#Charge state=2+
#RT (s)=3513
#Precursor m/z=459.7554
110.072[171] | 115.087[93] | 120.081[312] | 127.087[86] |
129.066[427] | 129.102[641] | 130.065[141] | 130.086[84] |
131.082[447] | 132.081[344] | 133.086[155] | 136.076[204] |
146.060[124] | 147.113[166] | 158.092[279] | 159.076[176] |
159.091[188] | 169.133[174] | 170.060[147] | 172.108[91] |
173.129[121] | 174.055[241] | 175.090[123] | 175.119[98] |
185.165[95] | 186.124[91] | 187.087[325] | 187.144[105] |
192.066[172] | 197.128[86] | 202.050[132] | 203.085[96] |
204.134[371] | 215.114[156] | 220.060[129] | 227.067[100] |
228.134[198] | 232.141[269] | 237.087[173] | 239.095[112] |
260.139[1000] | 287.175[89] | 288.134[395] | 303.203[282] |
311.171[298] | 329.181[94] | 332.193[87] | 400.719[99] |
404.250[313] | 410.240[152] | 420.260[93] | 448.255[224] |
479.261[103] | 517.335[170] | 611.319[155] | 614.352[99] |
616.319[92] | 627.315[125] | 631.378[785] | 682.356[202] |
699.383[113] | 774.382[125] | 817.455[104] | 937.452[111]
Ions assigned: 129.10 (y1-H2O+) | 130.09 (y1-NH3+) | 147.11 (y1+) | 159.09 (immonium W) | 186.12 (y2-H2O+) | 204.13 (y2+) | 260.14 (a2+) | 288.13 (b2+) | 303.20 (y3+) | 311.17 (int NLT-H2O) | 329.18 (int NLT) | 400.72 (y7-NH3++) | 404.25 (y4+) | 517.34 (y5+) | 614.35 (y6-NH3+) | 631.38 (y6+) | 817.46 (y7+)
Likeliest peptide: TWNLTVGK [high, 99%]
Modifications: none
Calculated mass: 917.4971 Da
Mass error: -0.9 ppm
Share of listed intensity explained: 40%
Bonds covered: 7 of 7
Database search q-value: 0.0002
Protein's organism: Phaffia rhodozyma
Precursor neutral mass: 917.496 Da

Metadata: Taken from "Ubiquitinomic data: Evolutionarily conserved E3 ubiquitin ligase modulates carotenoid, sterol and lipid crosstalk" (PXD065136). Sampled organism(s): Phaffia rhodozyma. Recorded for this sample: strain: CBS 6938; genotype: wild type; material: cells; time: 12 h culture; extract: K-ε-GG ubiquitin remnant peptide enrichment. Digestion protease: trypsin. Instrument used: Q Exactive HF-X. Fragmentation used: HCD.